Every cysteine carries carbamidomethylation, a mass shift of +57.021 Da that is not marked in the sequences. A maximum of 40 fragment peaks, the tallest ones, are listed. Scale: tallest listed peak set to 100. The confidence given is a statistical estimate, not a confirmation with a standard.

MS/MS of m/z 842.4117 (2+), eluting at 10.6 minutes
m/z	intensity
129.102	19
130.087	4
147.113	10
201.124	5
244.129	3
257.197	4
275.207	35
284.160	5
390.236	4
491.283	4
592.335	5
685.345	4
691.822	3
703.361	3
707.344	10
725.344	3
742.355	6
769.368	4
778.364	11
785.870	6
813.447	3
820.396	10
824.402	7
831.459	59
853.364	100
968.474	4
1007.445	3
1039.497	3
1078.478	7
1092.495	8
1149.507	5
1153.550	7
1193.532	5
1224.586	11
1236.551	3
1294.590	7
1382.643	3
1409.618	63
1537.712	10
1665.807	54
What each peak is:
129.102: y1-H2O
130.087: y1-NH3
147.113: y1
201.124: b2
244.129: internal-DK
257.197: y2-H2O
275.207: y2
284.160: b3-H2O
390.236: y3
491.283: y4
592.335: y5
742.355: y15++
769.368: b16++
785.870: y16++
813.447: y8-H2O
831.459: y8
853.364: b9
968.474: y9
1039.497: y10
1092.495: b12
1153.550: y11
1193.532: b13
1224.586: y12
1294.590: b14
1382.643: y14
1409.618: b15
1537.712: b16
Plausible peptides:
- LSTSAANADPAATTDKK and a sodium ion in place of a proton (+21.982 Da), position not fixed by the fragments: fairly high, 90%
Protein: Uncharacterized protein (SMACR_01839, A0A8S9A0M4)
Protein positions: 61-77
Precursor neutral mass: 1682.809 Da

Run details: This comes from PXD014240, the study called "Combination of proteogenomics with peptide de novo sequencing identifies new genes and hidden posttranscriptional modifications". Organism(s): Sordaria macrospora. Sample details: strain: R19027 (wild type); genotype: wild type; genome: PRJNA391581; material: mycelium; time: 7 days; medium: BMM liquid medium; method: trypsin digestion, pH 8. The protease here was trypsin.